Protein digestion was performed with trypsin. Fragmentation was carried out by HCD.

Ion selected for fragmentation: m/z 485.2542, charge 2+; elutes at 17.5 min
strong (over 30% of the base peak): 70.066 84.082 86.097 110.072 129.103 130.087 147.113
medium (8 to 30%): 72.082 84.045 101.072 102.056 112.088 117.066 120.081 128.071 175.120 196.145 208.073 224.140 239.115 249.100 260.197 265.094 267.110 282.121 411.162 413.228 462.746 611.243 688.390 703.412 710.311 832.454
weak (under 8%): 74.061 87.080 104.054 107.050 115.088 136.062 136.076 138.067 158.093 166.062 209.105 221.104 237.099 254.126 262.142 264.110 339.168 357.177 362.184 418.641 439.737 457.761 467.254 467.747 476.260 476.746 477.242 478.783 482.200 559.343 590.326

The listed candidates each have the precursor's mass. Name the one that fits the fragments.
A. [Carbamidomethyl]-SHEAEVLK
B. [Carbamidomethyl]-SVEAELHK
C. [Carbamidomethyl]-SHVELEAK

[Carbamidomethyl]-SHEAEVLK, choice A.

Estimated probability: 85%
Ion assignments:
m/z 72.082: imm V
m/z 84.045: imm E-H2O
m/z 84.082: imm K-NH3
m/z 86.097: imm L/I
m/z 102.056: imm E
m/z 110.072: imm H
m/z 117.066: a1
m/z 129.103: y1-H2O
m/z 130.087: y1-NH3
m/z 147.113: y1
m/z 239.115: internal HE-CO
m/z 249.100: internal HE-H2O
m/z 254.126: a2
m/z 260.197: y2
m/z 264.110: b2-H2O
m/z 267.110: internal HE
m/z 282.121: b2
m/z 411.162: b3
m/z 413.228: y7++
m/z 476.746: precursor-NH3++
m/z 482.200: b4
m/z 559.343: y5
m/z 611.243: b5
m/z 688.390: y6
m/z 710.311: b6